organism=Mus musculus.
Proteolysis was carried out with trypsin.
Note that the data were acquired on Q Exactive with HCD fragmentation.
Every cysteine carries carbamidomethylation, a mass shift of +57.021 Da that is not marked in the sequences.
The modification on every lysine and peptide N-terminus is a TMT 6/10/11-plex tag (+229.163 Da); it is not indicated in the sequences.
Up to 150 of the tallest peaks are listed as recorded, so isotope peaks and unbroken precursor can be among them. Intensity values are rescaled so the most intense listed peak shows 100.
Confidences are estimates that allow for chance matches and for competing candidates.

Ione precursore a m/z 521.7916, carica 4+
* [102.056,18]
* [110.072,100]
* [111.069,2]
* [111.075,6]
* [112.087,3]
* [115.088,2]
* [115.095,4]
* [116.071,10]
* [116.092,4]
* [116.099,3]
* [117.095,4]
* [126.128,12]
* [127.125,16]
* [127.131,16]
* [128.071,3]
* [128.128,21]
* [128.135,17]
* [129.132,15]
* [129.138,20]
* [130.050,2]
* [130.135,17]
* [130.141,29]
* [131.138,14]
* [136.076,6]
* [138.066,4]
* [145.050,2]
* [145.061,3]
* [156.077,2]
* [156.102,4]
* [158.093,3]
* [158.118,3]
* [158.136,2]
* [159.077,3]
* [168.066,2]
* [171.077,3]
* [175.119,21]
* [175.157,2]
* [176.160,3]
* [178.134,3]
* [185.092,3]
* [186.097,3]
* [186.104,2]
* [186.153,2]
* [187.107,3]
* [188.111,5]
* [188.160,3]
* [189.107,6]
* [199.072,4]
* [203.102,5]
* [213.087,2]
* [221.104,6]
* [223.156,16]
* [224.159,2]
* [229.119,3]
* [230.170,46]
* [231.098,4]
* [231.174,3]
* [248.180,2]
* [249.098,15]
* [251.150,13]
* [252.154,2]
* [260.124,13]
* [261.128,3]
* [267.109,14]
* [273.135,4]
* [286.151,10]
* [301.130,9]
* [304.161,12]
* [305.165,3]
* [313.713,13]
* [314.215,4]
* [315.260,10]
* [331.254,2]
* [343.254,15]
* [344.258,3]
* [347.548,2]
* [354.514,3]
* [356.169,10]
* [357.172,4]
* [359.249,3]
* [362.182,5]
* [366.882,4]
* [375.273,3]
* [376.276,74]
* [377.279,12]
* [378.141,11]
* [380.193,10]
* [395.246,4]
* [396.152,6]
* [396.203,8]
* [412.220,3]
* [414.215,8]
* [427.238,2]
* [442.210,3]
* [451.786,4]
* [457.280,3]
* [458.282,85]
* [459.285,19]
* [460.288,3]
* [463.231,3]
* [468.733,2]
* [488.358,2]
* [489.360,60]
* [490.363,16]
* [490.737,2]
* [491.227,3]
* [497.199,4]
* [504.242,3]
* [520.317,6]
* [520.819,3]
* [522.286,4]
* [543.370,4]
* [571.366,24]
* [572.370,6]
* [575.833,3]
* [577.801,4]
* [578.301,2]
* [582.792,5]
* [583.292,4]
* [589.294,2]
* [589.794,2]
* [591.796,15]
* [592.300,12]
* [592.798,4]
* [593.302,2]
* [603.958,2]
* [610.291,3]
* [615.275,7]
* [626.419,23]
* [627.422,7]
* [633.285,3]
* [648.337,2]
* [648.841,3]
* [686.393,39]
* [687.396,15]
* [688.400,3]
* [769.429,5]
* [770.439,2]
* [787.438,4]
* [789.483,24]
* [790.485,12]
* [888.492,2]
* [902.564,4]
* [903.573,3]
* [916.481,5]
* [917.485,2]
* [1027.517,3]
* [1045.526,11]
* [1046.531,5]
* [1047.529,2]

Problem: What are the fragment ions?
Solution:
* 376.276 = y1
* 489.360 = y2
* 626.419 = y3
* 313.713 = y3²⁺
* 789.483 = y4
* 395.246 = y4²⁺
* 902.564 = y5
* 451.786 = y5²⁺
* 343.254 = b1
* 458.282 = b2
* 571.366 = b3
* 686.393 = b4
* 787.438 = b5
* 916.481 = b6
* 1045.526 = b7
* 591.796 = b8²⁺
* 648.337 = b9²⁺
* 359.249 = y1-NH3
* 575.833 = y7-H2O²⁺
* 769.429 = b5-H2O
* 1027.517 = b7-H2O
* 582.792 = b8-H2O²⁺
* 315.260 = a1
* 543.370 = a3
* 888.492 = a6
* 203.102 = TE-CO internal
* 213.087 = TE-H2O internal
* 223.156 = HI-CO internal
* 229.119 = DL internal
* 231.098 = TE internal
* 249.098 = EH-H2O internal
* 251.150 = HI internal
* 267.109 = EH internal
* 273.135 = YH-CO internal
* 301.130 = YH internal
* 362.182 = EHI-H2O internal
* 378.141 = EEH-H2O internal
* 380.193 = EHI internal
* 396.152 = EEH internal
* 414.215 = HIY internal
* 497.199 = TEEH internal
* 102.056 = imm. E
* 110.072 = imm. H
* 136.076 = imm. Y
* 230.170 = tag ion
* 126.128 = reporter ion
* 127.125 = reporter ion
* 127.131 = reporter ion
* 128.128 = reporter ion
* 128.135 = reporter ion
* 129.132 = reporter ion
* 129.138 = reporter ion
* 130.135 = reporter ion
* 130.141 = reporter ion
* 131.138 = reporter ion
* 111.075 = imm. H+i
* 224.159 = HI-CO internal+i
* 231.174 = tag ion+i
* 252.154 = HI internal+i
* 314.215 = y3²⁺+i
* 344.258 = b1+i
* 377.279 = y1+i
* 459.285 = b2+i
* 460.288 = b2+2i
* 490.363 = y2+i
* 572.370 = b3+i
* 583.292 = b8-H2O²⁺+i
* 592.300 = b8²⁺+i
* 592.798 = b8²⁺+2i
* 593.302 = b8²⁺+3i
* 627.422 = y3+i
* 648.841 = b9²⁺+i
* 687.396 = b4+i
* 688.400 = b4+2i
* 770.439 = b5-H2O+i
* 790.485 = y4+i
* 903.573 = y5+i
* 917.485 = b6+i
* 1046.531 = b7+i
* 1047.529 = b7+2i

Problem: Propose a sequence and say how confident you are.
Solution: IDLDTEEHIYHLK (0.99)